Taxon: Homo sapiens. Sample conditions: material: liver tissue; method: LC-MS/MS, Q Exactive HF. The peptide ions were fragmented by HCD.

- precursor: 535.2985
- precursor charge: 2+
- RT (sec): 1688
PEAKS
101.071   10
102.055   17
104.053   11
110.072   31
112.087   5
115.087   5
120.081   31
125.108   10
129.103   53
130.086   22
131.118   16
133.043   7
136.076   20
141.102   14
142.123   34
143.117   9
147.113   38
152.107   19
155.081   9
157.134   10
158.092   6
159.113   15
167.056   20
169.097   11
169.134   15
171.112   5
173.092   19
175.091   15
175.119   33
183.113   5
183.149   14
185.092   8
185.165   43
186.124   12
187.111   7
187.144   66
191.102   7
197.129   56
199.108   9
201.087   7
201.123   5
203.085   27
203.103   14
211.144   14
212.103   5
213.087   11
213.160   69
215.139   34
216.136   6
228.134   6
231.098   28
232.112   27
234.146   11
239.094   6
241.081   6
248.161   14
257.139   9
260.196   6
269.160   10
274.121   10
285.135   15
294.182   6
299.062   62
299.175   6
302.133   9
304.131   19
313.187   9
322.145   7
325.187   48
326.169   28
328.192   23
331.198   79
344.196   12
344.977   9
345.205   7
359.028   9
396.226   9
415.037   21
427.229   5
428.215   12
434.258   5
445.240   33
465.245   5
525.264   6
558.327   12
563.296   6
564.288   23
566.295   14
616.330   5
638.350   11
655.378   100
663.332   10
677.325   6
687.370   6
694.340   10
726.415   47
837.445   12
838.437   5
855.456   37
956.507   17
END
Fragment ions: 147.113: y1, 234.146: y2, 331.198: y3, 445.240: y4, 558.327: y5, 655.378: y6, 328.192: y6 2+, 726.415: y7, 855.456: y8, 956.507: y9, 215.139: b2, 129.103: y1-H2O, 130.086: y1-NH3, 216.136: y2-H2O, 313.187: y3-H2O, 427.229: y4-H2O, 428.215: y4-NH3, 638.350: y6-NH3, 837.445: y8-H2O, 838.437: y8-NH3, 197.129: b2-H2O, 326.169: b3-H2O, 187.144: a2, 302.133: int. TEA, 325.187: int. PLN, 396.226: int. APLN, 102.055: E immonium
Interpretation: LTEAPLNPSK
Estimated confidence: 99%
Chemical formula: C47H80N12O16 | Theoretical neutral mass: 1068.5815 Da | Protein's organism: Homo sapiens